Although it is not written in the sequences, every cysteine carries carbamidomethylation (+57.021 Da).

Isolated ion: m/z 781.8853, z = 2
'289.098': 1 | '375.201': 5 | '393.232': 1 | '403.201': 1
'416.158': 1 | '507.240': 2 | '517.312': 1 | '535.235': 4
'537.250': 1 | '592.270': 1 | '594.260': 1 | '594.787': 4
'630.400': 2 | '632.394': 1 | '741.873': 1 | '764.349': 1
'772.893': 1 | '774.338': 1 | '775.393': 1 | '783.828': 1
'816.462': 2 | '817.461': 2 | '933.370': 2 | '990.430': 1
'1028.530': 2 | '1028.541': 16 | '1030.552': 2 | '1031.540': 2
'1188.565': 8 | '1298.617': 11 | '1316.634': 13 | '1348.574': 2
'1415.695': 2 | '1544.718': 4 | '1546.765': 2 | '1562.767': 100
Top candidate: FVQCPDGELQK(hib)R [probable, 90%]
Modified residues: hydroxyisobutyrylation on K11; Theoretical neutral mass: 1561.7559 Da; Mass error: +0.1 ppm; Cleavages seen: 7 of 11; Protein: RuvB-like 2 (Ruvbl2, Q9WTM5); Residues: 224-235; Stretches of unproven order: P5-D6, G7-E8, Q10-R12
Peak identities: y3 at 517.312; y4 at 630.400; y6 at 816.462; y8 at 1028.541; y9 at 1188.565; y9^2+ at 594.787; y10 at 1316.634; y11 at 1415.695; b3 at 375.201; b4 at 535.235; b8 at 933.370; y10-H2O at 1298.617; a4 at 507.240; precursor-H2O^2+ at 772.893; precursor at 1562.767

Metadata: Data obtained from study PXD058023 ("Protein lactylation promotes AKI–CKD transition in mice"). The sample analysed here came from Mus musculus. The sample: material: kidney. Protease used: trypsin. The instrument was timsTOF Pro. These are deconvoluted peaks, so an ion of higher charge, the precursor included, can appear at its 1+ m/z.